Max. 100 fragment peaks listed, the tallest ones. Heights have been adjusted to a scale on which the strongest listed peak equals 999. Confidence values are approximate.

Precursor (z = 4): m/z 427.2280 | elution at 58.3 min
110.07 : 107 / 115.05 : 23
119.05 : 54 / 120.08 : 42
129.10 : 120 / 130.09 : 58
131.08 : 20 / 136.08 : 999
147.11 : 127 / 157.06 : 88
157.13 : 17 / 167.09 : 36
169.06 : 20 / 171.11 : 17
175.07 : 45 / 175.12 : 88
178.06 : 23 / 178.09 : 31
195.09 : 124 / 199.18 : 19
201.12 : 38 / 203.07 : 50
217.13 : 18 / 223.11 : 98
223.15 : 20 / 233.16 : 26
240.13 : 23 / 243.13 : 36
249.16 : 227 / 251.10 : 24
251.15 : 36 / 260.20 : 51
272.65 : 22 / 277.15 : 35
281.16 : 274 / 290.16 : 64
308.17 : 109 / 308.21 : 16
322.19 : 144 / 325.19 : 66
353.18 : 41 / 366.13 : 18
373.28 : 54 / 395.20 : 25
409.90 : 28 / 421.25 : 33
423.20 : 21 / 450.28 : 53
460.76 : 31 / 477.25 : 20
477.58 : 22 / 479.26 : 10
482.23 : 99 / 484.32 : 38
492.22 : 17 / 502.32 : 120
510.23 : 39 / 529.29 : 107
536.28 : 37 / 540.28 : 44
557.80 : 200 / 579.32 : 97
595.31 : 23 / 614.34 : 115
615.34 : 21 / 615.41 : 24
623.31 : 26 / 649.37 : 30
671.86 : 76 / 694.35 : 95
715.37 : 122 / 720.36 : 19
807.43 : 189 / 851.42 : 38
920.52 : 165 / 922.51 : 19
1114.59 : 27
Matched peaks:
imm H 110.07
imm F 120.08
imm Y 136.08
internal-GH-CO 167.09
internal-IG 171.11
internal-SD-CO 175.07
y1+ 175.12
internal-GH 195.09
internal-SD 203.07
y3-NH3++ 217.13
internal-YS-CO 223.11
internal-HL-CO 223.15
a2+ 249.16
internal-YS 251.10
internal-HL 251.15
b2+ 277.15
y4-H2O++ 281.16
y4++ 290.16
internal-IGH 308.17
y2+ 322.19
internal-YSD 366.13
y10+++ 409.90
internal-IGHL 421.25
internal-DIGH 423.20
y3+ 450.28
y7++ 460.76
y12+++ 477.25
y12+++ isotope 477.58
internal-HLLD 479.26
y8++ 529.29
y9++ 557.80
y4+ 579.32
y10++ 614.34
y11++ 671.86
y5+ 694.35
y12++ 715.37
y6+ 807.43
y7+ 920.52
y9+ 1114.59
Potential peptides:
1. LYSDIGHLLDEKFR, probability 99%
Precursor error: -0.4 ppm
Intensity explained: 71%
Bond coverage: 12 of 13
Protein match: Sestrin-3 (SESN3, P58005)
Species: Homo sapiens
Stretches of unproven order: L1-Y2

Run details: Material from Homo sapiens was analysed. Experimental condition: material: ejaculated spermatozoa. Digestion of the proteins employed trypsin. Which fragmentation method? HCD.